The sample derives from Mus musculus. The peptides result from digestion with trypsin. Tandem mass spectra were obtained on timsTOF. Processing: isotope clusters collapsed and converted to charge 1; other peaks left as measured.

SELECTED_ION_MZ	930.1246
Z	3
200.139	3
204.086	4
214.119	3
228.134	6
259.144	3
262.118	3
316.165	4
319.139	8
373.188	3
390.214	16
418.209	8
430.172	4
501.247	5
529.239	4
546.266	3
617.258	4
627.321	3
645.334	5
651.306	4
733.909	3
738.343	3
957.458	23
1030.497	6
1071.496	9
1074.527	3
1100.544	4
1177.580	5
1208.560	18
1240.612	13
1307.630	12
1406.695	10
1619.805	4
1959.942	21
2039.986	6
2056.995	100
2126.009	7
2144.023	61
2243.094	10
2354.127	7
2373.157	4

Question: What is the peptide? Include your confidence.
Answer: GFGGVQVSPPNENVVVHNPSRPWWE [99%]

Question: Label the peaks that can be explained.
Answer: 957.458 -> y7 | 1071.496 -> y8 | 1208.560 -> y9 | 1307.630 -> y10 | 1406.695 -> y11 | 1619.805 -> y13 | 1959.942 -> y16 | 2056.995 -> y17 | 2144.023 -> y18 | 2243.094 -> y19 | 262.118 -> b3 | 319.139 -> b4 | 418.209 -> b5 | 546.266 -> b6 | 645.334 -> b7 | 2126.009 -> y18-H2O | 2354.127 -> y20-NH3 | 529.239 -> b6-NH3 | 627.321 -> b7-H2O | 390.214 -> a5 | 200.139 -> internal-VQ-CO | 214.119 -> internal-NV | 228.134 -> internal-VQ | 651.306 -> internal-PPNENV

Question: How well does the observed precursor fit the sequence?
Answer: From the calculated m/z, 930.1245, an error of +0.1 ppm follows.

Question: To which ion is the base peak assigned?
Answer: Ion y17 is the peak at m/z 2056.995: the last 17 residues (PPNENVVVHNPSRPWWE), charge 1+.

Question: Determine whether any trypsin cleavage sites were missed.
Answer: No, none.

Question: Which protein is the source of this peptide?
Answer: Pancreatic alpha-amylase 2a5 (Amy2a5, P00688), residues 51 to 75; the same sequence is also encoded elsewhere (other genes: 2).